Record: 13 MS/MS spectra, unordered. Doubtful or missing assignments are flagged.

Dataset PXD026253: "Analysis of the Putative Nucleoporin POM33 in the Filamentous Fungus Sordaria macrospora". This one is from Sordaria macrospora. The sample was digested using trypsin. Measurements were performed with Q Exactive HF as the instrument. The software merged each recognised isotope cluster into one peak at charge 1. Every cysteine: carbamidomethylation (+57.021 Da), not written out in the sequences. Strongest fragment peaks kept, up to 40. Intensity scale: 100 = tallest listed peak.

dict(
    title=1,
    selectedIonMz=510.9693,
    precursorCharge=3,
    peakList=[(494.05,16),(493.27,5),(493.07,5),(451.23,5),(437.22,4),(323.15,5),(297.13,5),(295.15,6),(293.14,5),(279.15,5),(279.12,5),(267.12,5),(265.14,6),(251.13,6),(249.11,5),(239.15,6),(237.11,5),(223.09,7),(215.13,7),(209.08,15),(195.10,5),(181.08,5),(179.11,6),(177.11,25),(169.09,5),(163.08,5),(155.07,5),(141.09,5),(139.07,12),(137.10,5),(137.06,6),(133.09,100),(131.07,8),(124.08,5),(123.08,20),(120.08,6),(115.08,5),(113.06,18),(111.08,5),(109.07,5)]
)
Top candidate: no reliable match

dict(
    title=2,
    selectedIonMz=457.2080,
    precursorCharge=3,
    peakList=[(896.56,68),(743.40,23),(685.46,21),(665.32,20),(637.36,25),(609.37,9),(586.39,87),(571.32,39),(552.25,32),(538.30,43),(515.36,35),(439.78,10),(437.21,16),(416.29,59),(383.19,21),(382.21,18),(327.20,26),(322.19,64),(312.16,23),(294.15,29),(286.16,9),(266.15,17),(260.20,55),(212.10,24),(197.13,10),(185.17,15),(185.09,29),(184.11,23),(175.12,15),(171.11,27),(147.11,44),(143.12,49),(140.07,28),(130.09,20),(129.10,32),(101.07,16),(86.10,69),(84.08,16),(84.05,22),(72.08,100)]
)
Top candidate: unknown

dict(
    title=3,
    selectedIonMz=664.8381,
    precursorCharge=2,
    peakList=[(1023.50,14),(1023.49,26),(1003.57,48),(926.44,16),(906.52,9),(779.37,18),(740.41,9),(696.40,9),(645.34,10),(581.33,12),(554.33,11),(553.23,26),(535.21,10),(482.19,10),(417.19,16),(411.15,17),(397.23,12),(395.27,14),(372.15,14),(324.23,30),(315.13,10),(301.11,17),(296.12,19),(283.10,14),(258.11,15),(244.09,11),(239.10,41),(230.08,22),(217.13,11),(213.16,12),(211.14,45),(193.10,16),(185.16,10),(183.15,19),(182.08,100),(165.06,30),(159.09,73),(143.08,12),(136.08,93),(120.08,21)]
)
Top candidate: unknown

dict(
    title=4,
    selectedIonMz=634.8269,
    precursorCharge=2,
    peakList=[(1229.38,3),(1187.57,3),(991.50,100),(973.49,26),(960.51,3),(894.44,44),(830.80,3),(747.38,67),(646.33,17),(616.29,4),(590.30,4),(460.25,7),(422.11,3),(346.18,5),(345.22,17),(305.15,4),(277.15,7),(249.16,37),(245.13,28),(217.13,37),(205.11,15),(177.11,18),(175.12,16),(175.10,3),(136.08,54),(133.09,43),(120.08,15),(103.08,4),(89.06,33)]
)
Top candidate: none found

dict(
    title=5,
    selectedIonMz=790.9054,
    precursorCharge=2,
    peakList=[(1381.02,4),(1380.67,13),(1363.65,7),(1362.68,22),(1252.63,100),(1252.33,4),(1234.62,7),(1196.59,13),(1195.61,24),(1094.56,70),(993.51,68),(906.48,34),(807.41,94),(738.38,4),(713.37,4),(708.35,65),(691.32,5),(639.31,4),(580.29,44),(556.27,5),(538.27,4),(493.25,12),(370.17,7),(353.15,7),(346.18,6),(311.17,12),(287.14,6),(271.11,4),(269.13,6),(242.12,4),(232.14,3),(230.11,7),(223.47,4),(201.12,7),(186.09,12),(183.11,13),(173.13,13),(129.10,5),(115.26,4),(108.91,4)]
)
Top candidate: no reliable match

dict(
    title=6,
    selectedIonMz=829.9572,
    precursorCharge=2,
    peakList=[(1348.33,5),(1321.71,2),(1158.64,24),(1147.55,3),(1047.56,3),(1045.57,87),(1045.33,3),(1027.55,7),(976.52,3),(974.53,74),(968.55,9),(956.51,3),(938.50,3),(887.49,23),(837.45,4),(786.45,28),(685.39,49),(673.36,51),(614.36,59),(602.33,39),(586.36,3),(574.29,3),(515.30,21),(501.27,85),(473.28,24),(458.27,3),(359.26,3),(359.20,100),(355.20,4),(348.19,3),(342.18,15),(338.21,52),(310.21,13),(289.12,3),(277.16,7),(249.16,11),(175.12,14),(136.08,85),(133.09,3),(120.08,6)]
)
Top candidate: unidentified

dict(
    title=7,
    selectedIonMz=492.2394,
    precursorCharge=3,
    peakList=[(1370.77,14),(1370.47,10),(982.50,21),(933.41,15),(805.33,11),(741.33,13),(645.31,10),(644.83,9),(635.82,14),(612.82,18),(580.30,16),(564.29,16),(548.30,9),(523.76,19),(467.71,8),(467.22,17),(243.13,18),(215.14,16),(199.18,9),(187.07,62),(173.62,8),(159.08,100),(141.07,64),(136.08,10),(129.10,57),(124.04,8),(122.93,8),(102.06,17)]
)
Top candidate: no reliable match

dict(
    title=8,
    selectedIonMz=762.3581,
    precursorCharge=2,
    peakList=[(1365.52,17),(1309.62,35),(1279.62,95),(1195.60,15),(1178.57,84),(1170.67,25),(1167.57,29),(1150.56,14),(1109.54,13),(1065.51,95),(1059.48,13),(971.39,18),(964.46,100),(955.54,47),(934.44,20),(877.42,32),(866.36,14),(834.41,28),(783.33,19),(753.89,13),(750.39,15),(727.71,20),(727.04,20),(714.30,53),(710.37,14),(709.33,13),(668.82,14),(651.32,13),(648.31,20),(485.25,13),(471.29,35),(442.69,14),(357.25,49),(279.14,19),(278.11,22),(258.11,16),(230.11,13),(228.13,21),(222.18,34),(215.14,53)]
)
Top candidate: unknown

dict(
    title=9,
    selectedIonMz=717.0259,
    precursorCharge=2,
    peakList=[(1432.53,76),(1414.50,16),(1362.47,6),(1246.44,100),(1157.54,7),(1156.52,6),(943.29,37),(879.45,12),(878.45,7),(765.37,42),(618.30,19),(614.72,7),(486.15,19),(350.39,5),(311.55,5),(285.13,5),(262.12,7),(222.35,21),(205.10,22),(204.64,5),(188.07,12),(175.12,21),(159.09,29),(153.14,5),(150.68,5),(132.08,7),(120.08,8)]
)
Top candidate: not identified

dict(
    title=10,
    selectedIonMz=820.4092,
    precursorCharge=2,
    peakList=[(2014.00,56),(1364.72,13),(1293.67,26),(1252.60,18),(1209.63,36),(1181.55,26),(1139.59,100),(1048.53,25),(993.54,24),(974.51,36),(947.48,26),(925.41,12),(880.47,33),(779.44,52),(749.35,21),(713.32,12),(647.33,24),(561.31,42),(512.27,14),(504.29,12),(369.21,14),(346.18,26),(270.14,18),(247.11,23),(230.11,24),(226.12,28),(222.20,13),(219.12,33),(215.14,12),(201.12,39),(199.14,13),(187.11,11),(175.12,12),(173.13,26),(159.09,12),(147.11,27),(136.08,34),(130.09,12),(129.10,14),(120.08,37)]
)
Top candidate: not identified

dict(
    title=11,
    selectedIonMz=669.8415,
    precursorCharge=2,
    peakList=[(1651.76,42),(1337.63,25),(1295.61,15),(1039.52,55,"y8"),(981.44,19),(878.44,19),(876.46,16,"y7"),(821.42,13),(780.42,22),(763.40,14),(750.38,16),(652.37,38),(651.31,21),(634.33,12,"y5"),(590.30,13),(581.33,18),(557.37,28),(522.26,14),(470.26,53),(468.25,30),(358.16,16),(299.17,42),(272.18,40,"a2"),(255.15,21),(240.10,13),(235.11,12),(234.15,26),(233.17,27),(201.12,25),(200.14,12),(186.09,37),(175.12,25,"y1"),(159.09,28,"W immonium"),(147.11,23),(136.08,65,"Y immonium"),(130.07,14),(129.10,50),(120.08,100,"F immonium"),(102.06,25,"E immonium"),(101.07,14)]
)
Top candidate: WLYELNPFTR, 0.55

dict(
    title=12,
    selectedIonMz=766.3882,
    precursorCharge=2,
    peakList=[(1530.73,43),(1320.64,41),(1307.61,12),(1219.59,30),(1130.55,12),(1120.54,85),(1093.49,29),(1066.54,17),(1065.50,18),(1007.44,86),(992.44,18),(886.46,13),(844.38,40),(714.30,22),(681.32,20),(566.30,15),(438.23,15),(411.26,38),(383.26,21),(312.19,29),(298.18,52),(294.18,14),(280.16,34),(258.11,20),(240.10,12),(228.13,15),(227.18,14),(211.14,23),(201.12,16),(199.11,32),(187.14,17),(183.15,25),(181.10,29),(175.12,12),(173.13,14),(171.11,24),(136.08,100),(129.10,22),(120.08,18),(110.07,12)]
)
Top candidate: unknown

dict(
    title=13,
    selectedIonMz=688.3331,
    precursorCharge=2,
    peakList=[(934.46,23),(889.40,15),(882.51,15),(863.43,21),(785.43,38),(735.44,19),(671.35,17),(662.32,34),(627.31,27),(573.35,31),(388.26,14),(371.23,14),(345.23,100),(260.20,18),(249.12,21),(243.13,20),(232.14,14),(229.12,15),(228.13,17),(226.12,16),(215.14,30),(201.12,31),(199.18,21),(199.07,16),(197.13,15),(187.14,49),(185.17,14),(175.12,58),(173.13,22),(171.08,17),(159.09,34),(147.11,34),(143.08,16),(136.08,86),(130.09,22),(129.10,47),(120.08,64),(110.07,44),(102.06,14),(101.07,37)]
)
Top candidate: unidentified